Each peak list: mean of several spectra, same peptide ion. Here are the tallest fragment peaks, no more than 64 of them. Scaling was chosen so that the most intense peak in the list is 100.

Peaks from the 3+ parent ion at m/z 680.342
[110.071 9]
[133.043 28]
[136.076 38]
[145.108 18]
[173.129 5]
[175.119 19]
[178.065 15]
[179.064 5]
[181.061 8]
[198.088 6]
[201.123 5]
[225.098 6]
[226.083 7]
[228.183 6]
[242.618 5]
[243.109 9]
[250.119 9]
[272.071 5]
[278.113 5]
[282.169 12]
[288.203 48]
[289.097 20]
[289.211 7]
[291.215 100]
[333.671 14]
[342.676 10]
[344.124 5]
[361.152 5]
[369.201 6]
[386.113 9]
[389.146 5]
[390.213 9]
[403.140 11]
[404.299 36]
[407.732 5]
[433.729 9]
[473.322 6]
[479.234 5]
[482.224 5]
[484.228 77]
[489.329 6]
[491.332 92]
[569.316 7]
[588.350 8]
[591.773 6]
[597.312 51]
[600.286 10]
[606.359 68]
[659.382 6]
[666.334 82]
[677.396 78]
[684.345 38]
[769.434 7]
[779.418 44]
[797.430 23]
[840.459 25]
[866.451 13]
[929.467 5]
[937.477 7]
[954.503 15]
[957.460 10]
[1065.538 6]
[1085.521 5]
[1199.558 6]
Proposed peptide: (itraq4)-HSDISLC(cam)QNYADSLK(itraq4)
Estimated probability: 99%
Mods: an iTRAQ 4-plex tag on the N-terminus, carbamidomethylation on C7 and an iTRAQ 4-plex tag on K15
Chemical formula: C81[13C]6H139N23[15N]2O29S
Calculated mass: 2038.0033 Da
Share of listed intensity explained: 85%
Bond coverage: 14 of 14
Order taken from the database: none
Fragment matches:
* 110.071 = immonium H
* 133.043 = immonium C(cam)
* 136.076 = immonium Y
* 145.108 = whole tag
* 173.129 = int(IS-CO)
* 201.123 = int(IS)
* 242.618 = b3++
* 243.109 = int(QN)
* 250.119 = int(NY-CO)
* 278.113 = int(NY)
* 282.169 = b1
* 289.097 = int(C(cam)Q)
* 291.215 = y1
* 333.671 = b5-H2O++
* 342.676 = b5++
* 361.152 = int(SLC(cam))
* 369.201 = b2
* 390.213 = b6-H2O++
* 403.140 = int(C(cam)QN)
* 404.299 = y2
* 473.322 = y3-H2O
* 479.234 = b7++
* 484.228 = b3
* 491.332 = y3
* 569.316 = a4
* 588.350 = y4-H2O
* 591.773 = b9-NH3++
* 597.312 = b4
* 600.286 = b9++
* 606.359 = y4
* 659.382 = y5-H2O
* 666.334 = b5-H2O
* 677.396 = y5
* 684.345 = b5
* 769.434 = a6
* 779.418 = b6-H2O
* 797.430 = b6
* 840.459 = y6
* 929.467 = a7
* 937.477 = y7-NH3
* 954.503 = y7
* 957.460 = b7
* 1065.538 = y8-NH3
* 1085.521 = b8
* 1199.558 = b9

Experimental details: Origin (species): Plasmodium falciparum. Fragmentation by HCD.